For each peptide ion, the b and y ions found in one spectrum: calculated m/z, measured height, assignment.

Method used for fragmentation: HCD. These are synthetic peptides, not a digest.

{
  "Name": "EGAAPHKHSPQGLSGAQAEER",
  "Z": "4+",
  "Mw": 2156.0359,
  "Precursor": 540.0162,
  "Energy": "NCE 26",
  "ms2": {"175.119": [61, "y1"],"187.071": [13, "b2"],"252.624": [102, "y4^2"],"258.108": [13, "b3"],"304.162": [191, "y2"],"316.654": [131, "y5^2"],"329.146": [29, "b4"],"352.172": [50, "y6^2"],"380.683": [17, "y7^2"],"424.199": [43, "y8^2"],"433.204": [400, "y3"],"485.576": [30, "b15^3"],"504.241": [1000, "y4"],"509.252": [71, "y10^2"],"509.255": [71, "b16^3"],"551.941": [24, "b17^3"],"610.306": [25, "y17^3"],"632.300": [382, "y5"],"655.834": [118, "b13^2"],"657.665": [23, "y19^3"],"691.352": [41, "b7"],"699.350": [106, "b14^2"],"703.337": [47, "y6"],"727.860": [323, "b15^2"],"760.358": [74, "y7"],"763.379": [558, "b16^2"],"827.408": [154, "b17^2"],"828.411": [60, "b8"],"847.390": [77, "y8"]}
}

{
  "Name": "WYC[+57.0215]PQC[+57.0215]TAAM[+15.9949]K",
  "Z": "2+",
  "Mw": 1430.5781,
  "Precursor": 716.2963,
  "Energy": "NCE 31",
  "ms2": {"147.113": [84, "y1"],"294.148": [57, "y2"],"350.150": [412, "b2"],"365.185": [73, "y3"],"436.222": [63, "y4"],"461.710": [142, "y8^2"],"510.181": [193, "b3"],"537.270": [78, "y5"],"541.725": [302, "y9^2"],"697.301": [90, "y6"],"922.412": [1000, "y8"],"1082.443": [483, "y9"]}
}

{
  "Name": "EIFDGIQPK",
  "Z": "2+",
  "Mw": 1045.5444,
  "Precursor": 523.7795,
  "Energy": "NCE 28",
  "ms2": {"147.113": [33, "y1"],"243.134": [209, "b2"],"244.166": [429, "y2"],"372.224": [105, "y3"],"390.202": [7, "b3"],"402.716": [150, "y7^2"],"459.258": [7, "y8^2"],"485.308": [53, "y4"],"542.330": [555, "y5"],"657.357": [684, "y6"],"675.335": [5, "b6"],"804.425": [1000, "y7"],"917.509": [13, "y8"]}
}

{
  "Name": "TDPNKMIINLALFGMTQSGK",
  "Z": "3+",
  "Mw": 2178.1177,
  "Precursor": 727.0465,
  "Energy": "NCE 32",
  "ms2": {"147.113": [236, "y1"],"217.082": [275, "b2"],"291.166": [203, "y3"],"514.266": [259, "b9^2"],"520.273": [278, "y5"],"570.808": [282, "b10^2"],"651.313": [192, "y6"],"708.334": [1000, "y7"],"800.397": [184, "b7"],"855.403": [839, "y8"],"913.481": [189, "b8"],"968.487": [504, "y9"],"1027.524": [330, "b9"],"1039.524": [283, "y10"],"1211.645": [170, "b11"]}
}

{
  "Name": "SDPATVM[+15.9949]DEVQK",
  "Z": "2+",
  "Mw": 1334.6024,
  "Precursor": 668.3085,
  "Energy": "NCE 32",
  "ms2": {"147.113": [81, "y1"],"203.066": [70, "b2"],"275.171": [73, "y2"],"300.119": [64, "b3"],"371.156": [59, "b4"],"374.240": [58, "y3"],"432.710": [17, "y7^2"],"472.204": [40, "b5"],"483.234": [22, "y8^2"],"503.282": [67, "y4"],"518.753": [14, "y9^2"],"567.279": [1000, "y10^2"],"571.272": [15, "b6"],"618.309": [76, "y5"],"624.792": [12, "y11^2"],"718.308": [14, "b7"],"765.345": [227, "y6"],"864.413": [193, "y7"],"965.461": [368, "y8"],"1036.498": [155, "y9"],"1133.551": [80, "y10"]}
}